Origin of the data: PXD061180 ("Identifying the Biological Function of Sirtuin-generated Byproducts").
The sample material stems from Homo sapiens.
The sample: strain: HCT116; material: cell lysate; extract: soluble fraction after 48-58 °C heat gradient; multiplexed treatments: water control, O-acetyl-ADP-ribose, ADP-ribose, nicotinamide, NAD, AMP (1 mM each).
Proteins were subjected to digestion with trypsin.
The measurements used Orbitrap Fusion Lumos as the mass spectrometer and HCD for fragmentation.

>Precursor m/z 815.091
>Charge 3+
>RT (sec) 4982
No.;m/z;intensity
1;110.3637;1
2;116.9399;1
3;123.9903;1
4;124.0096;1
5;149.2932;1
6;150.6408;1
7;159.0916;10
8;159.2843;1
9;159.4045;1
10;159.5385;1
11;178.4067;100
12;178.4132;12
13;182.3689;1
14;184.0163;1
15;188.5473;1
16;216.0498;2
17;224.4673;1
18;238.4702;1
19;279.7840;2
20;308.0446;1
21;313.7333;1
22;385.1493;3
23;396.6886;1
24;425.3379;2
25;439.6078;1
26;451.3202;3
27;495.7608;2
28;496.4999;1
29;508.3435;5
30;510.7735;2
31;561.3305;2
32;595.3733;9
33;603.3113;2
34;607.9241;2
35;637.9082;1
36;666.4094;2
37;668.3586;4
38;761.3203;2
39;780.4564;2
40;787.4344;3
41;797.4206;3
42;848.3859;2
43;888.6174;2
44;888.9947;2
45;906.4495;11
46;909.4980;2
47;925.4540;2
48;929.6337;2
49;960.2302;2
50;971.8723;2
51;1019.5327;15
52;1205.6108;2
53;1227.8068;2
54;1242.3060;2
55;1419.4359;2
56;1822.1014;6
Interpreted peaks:
ion	m/z
y1 +K(tmtpro)	451.3202
y2 +G	508.3435
y3 +S	595.3733
y4 +A	666.4094
y5 +N	780.4564
y6 +E	909.4980
b3 +(tmtpro)-NAA	561.3305
b6 +TED	906.4495
b7 +L	1019.5327
b8 +W	1205.6108
W immonium	159.0916
Top hit: (tmtpro)-NAATEDLWESLENASGK(tmtpro) - near certain
PTMs: a TMTpro tag on the N-terminus and a TMTpro tag on K17
Calculated monoisotopic mass: 2442.2524 Da
Matched intensity: 26%
Backbone bonds with an ion: 10 of 16